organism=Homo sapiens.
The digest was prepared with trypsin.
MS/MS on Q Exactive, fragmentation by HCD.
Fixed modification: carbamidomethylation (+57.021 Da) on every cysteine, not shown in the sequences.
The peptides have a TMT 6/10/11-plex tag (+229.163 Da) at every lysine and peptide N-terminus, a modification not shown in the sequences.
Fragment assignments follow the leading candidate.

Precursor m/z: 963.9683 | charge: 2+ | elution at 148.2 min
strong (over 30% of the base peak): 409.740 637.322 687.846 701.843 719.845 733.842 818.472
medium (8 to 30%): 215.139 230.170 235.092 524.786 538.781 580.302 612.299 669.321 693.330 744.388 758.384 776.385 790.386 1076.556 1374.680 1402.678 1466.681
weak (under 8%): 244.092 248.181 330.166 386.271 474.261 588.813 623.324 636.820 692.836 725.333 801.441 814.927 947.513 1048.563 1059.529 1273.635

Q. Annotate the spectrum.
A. y2 +TD (235.092) | b1 +R (386.271) | b5 (818.472) | b6 +E (947.513) | b7 +E (1076.556) | b7++ (538.781) | b8++ +M(ox) (612.299) | b9++ +N (669.321) | b10 +E (1466.681) | b10++ (733.842) | b11++ +I (790.386) | y3-H2O (330.166) | b5-NH3 (801.441) | b7-NH3 (1059.529) | b9-CH4SO (1273.635) | b10-CH4SO (1402.678) | b10-NH3++ (725.333) | a7 (1048.563) | whole tag (230.170)

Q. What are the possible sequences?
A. RGLFDEEM(ox)NEILTD
Confidence: confident, 99%